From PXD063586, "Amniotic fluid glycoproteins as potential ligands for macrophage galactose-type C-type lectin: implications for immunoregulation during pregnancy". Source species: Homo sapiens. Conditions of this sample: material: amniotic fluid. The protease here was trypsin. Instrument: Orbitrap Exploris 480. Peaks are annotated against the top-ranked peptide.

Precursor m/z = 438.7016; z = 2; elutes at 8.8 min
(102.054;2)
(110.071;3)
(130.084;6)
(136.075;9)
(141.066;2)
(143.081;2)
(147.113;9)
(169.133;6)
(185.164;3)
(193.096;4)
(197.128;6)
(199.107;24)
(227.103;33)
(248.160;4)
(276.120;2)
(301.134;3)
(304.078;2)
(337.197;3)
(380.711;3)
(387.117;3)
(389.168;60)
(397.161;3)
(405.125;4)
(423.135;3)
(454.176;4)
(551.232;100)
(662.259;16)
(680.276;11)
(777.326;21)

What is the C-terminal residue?
Lysine, i.e. K.

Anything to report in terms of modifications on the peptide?
Yes, this peptide has methylthio (MMTS) blocking on C6.

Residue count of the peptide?
Length: 8 residues.

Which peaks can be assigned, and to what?
y(1) +K (147.113); y(2) +T (248.160); y(3) +C[Methylthio] (397.161); y(4) +G (454.176); y(5) +P (551.232); y(5)^2 (276.120); y(6) +E (680.276); y(7) +P (777.326); y(7)^2 (389.168); b(2) +VP (197.128); y(1)-17 (130.084); y(6)-18 (662.259); a(2) (169.133); internal PE-28 (199.107); internal PE (227.103); internal PGC[Methylthio] (304.078); internal PGC[Methylthio]T (405.125); immonium E (102.054)

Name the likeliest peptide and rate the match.
1. VPEPGC[Methylthio]TK (confidence 0.99)

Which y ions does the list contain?
y1, y2, y3, y4, y5, y6 and y7.

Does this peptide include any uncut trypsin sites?
No missed cleavages.

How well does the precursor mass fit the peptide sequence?
Referenced to the computed m/z of 438.7013, the error is +0.6 ppm.